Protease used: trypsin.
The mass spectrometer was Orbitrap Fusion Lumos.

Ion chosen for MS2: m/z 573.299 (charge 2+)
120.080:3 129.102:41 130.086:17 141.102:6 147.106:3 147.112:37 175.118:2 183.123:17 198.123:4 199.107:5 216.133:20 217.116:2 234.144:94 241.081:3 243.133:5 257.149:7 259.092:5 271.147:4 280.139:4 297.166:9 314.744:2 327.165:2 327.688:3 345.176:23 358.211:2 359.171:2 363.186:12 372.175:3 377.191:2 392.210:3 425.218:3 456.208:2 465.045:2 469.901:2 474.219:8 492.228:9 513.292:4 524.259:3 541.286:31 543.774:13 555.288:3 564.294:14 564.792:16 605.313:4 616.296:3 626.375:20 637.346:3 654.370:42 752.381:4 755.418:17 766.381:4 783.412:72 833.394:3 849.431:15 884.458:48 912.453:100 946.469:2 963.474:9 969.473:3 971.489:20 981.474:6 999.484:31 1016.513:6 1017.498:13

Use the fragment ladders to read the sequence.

Since the precursor at m/z 573.299 has charge 2+, its neutral mass is 1144.583 Da.

Stepping through the y ions from the C-terminus, beginning from water plus a proton (19.018):
y1 147.112: +128.094 = K
y2 234.144: +87.032 = S
y3 363.186: +129.042 = E
y4 492.228: +129.042 = E
y5 605.313: +113.085 = L/I
y6 752.381: +147.068 = F
y7 849.431: +97.050 = P
y8 963.474: +114.043 = N
Delta (MH+ - last y): 182.12 = R with the terminal +26.02

Take a proton (1.007) as the start and read the b series from the N-terminus:
b1 183.123: +182.116 = R with the terminal +26.02
b2 297.166: +114.043 = N
b4 541.286: +244.120 = a gap consistent with F + P, or L/I + M
b5 654.370: +113.084 = L/I
b6 783.412: +129.042 = E
b7 912.453: +129.041 = E
b8 999.484: +87.031 = S
End of the b ladder to MH+ - H2O: 128.10 = K

Result: (+26)-RNPFIEESK, 1144.588 Da (calculated). The ladders do not distinguish L from I.

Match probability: 90%
Annotation: imm(F) (120.080), y1-H2O (129.102), y1-NH3 (130.086), y1 (147.112), b1 (183.123), y2-H2O (216.133), y2-NH3 (217.116), y2 (234.144), internal EE-H2O (241.081), internal IE (243.133), internal EE (259.092), b4(2+) (271.147), b2-NH3 (280.139), b2 (297.166), b5(2+) (327.688), y3-H2O (345.176), internal PFI (358.211), internal NPF (359.171), y3 (363.186), internal IEE (372.175), b3-NH3 (377.191), b6(2+) (392.210), y7(2+) (425.218), y4-H2O (474.219), y4 (492.228), a4 (513.292), b4-NH3 (524.259), b4 (541.286), precursor-H2O(2+) (564.294), precursor-H2O(2+) isotope (564.792), y5 (605.313), internal PFIEE (616.296), a5 (626.375), b5-NH3 (637.346), b5 (654.370), y6 (752.381), a6 (755.418), b6-NH3 (766.381), b6 (783.412), y7 (849.431), a7 (884.458), b7 (912.453), y8 (963.474), a8 (971.489), b8-H2O (981.474), b8 (999.484)